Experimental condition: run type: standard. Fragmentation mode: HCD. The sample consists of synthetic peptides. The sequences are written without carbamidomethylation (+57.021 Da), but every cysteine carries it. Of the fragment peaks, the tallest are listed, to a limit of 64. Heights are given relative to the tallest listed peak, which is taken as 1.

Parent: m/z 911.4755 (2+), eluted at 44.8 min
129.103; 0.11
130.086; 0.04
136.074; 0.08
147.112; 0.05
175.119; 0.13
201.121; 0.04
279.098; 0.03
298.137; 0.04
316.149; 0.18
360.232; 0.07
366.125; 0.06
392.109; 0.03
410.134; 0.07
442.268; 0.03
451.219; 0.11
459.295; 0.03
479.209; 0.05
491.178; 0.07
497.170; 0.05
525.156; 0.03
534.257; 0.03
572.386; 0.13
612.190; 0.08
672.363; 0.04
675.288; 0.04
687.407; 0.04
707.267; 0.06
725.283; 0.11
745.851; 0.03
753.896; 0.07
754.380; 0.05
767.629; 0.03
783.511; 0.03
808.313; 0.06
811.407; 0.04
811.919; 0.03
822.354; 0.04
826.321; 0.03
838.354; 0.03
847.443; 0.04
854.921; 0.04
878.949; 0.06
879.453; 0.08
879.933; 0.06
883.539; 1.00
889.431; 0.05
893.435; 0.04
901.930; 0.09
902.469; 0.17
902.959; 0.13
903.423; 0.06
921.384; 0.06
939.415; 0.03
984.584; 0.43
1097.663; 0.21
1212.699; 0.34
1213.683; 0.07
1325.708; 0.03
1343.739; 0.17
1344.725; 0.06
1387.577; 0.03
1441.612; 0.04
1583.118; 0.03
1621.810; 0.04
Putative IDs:
- ISDYMDLTPVDIVGKR, 99%
Cleavages seen: 13 of 15
Interpreted peaks: imm Y (136.074), y1 (175.119), b2 (201.121), b3-H2O (298.137), b3 (316.149), y3 (360.232), SDY internal (366.125), DYM internal (410.134), y8 2+ (442.268), y4 (459.295), b4 (479.209), SDYM internal (497.170), DYMD internal (525.156), y5 (572.386), y12 2+ (672.363), y6 (687.407), b6-H2O (707.267), b6 (725.283), y13 2+ (753.896), y14 2+ (811.407), b7 (838.354), y15 2+ (854.921), y8 (883.539), precursor-H2O 2+ (902.469), precursor-NH3 2+ (902.959), b8-H2O (921.384), b8 (939.415), y9 (984.584), y10 (1097.663), y11 (1212.699), y12-H2O (1325.708), y12 (1343.739), y14 (1621.810)